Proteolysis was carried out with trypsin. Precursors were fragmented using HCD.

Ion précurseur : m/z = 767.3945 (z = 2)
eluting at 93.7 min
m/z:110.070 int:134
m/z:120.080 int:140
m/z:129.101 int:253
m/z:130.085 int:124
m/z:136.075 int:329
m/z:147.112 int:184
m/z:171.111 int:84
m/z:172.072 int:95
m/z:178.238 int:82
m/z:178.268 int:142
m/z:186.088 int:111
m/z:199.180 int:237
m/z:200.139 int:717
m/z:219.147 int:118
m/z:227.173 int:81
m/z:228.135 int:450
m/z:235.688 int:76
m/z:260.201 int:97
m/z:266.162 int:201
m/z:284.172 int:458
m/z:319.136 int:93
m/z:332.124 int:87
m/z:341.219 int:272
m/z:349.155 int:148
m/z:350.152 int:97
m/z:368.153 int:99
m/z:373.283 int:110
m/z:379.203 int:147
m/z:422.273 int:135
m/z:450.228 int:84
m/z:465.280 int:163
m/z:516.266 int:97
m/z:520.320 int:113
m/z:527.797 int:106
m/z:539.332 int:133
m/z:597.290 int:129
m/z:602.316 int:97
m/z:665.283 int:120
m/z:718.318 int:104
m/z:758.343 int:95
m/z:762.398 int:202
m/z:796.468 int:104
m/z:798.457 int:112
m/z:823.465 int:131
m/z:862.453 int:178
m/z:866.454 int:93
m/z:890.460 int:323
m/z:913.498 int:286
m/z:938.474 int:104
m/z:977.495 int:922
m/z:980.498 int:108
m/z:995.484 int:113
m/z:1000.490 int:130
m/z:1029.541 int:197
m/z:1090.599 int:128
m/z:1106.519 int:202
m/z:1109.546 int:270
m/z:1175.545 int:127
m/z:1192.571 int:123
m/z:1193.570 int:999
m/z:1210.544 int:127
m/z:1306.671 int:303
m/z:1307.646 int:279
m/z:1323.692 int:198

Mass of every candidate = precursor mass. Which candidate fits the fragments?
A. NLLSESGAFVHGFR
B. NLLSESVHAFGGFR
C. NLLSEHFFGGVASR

A fits best.

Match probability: 99%
Peak labels: y11+ 1193.57, y9+ 977.50, a2+ 200.14, b2+ 228.14, y8+ 890.46, y12+ 1306.67, b3+ 341.22, y10+ 1106.52, y6+ 762.40, y3+ 379.20, imm F 120.08, imm H 110.07, b10-H2O+ 1000.49, y11++ 597.29, y11-H2O+ 1175.55, y4+ 516.27